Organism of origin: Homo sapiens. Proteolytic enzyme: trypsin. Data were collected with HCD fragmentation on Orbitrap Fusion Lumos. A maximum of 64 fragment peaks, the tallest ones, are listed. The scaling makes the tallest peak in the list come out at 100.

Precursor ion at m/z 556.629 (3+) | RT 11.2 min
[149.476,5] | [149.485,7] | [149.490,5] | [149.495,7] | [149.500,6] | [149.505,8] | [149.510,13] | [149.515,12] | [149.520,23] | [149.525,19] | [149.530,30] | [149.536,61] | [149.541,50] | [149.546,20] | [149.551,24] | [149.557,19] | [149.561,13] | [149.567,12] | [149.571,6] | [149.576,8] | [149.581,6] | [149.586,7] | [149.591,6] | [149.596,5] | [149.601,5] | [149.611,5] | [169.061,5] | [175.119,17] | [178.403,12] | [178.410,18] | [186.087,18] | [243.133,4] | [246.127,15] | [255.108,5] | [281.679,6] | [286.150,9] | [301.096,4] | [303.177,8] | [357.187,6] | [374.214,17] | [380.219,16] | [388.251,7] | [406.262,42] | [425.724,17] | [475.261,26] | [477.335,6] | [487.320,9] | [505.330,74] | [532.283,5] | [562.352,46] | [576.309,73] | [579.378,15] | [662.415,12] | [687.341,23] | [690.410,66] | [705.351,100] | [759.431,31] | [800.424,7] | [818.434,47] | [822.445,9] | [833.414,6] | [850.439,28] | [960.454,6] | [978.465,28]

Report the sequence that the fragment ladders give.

Precursor: m/z 556.629; charge: 3+; neutral mass: 1666.865 Da.

y ions: C-terminus first, starting mass water plus a proton (19.018):
y1 175.119: +156.101 = R
y2 303.177: +128.058 = Q
y3 374.214: +71.037 = A
y4 475.261: +101.047 = T
y5 576.309: +101.048 = T
y6 705.351: +129.042 = E
y7 818.434: +113.083 = L/I
y8 978.465: +160.031 = C(+57.02)
MH+ - last y ion: 689.41 = a gap (residues unknown)

The b series goes from the N-terminus, and its starting value is a proton (1.007):
b1 406.262: +405.255 = T with the terminal +304.21
b2 505.330: +99.068 = V
b3 562.352: +57.022 = G
b4 690.410: +128.058 = Q
b5 850.439: +160.029 = C(+57.02)

(tmtpro)-TVGQC(cam)LETTAQR is the matched peptide, and its calculated mass is 1666.863 Da. The steps do not tell L from I, so the letters chosen there are not shown by the ladders.

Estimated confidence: 99%
Marked peaks:
ion	m/z
y1	175.119
internal-GQ	186.087
internal-LE	243.133
y2-NH3	286.150
y2	303.177
y3-NH3	357.187
y3	374.214
b1	406.262
y4	475.261
a2	477.335
b2-H2O	487.320
b2	505.330
b3	562.352
y5	576.309
a4	662.415
y6-H2O	687.341
b4	690.410
y6	705.351
y7-H2O	800.424
y7	818.434
a5	822.445
b5-NH3	833.414
b5	850.439
y8-H2O	960.454
y8	978.465